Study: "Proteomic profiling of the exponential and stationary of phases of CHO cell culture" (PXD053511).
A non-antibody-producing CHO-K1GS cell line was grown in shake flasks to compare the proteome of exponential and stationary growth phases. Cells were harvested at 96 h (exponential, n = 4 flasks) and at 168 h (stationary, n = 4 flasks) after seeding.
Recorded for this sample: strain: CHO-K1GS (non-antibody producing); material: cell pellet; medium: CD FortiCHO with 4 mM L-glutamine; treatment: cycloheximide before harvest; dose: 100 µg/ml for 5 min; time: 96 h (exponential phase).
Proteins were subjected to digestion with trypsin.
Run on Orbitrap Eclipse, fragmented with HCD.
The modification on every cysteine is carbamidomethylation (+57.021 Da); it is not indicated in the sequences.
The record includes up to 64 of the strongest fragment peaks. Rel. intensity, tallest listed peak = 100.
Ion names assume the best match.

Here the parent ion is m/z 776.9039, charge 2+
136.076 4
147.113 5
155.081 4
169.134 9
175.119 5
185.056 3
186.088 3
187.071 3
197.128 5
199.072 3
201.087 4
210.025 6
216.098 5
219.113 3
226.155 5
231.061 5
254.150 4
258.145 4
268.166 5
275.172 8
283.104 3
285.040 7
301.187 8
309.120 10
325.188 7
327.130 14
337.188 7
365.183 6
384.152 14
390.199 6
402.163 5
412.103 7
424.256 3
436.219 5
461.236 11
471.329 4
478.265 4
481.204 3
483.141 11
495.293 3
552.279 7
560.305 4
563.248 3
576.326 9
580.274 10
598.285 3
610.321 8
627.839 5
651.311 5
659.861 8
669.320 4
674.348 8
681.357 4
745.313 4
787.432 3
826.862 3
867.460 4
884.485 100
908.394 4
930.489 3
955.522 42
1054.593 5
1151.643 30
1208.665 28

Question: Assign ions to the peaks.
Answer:
* 147.113 = y1 +K
* 275.172 = y2 +Q
* 390.199 = y3 +D
* 461.236 = y4 +A
* 560.305 = y5 +V
* 674.348 = y6 +N
* 787.432 = y7 +L
* 884.485 = y8 +P
* 955.522 = y9 +A
* 478.265 = y9^2
* 1054.593 = y10 +V
* 1151.643 = y11 +P
* 576.326 = y11^2
* 1208.665 = y12 +G
* 402.163 = b4
* 598.285 = b6 +PV
* 669.320 = b7 +A
* 258.145 = y2-NH3
* 867.460 = y8-NH3
* 659.861 = y13-H2O^2
* 199.072 = b2-H2O
* 327.130 = b3-H2O
* 384.152 = b4-H2O
* 481.204 = b5-H2O
* 580.274 = b6-H2O
* 651.311 = b7-H2O
* 155.081 = internal GP
* 169.134 = internal PV-CO
* 186.088 = internal QG
* 187.071 = internal AD
* 197.128 = internal PV
* 216.098 = internal SQ
* 254.150 = internal GPV
* 268.166 = internal PVA
* 325.188 = internal PLN
* 424.256 = internal PLNV
* 495.293 = internal PLNVA
* 610.321 = internal PLNVAD

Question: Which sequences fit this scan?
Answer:
1. ESQGPVAPLNVADQK | very high

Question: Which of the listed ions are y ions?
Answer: y1, y2, y3, y4, y5, y6, y7, y8, y9, y10, y11 and y12.

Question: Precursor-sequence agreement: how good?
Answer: The theoretical m/z is 776.9019, which gives an error of +2.5 ppm.

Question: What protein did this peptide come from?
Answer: Solute carrier family 12 member 2 isoform X2 (Slc12a2, A0A8C2MVG7), residues 978 to 992; it is shared, with other genes numbering 1.

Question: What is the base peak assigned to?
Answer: It is y8 at m/z 884.485: the last 8 residues (PLNVADQK), charge 1+.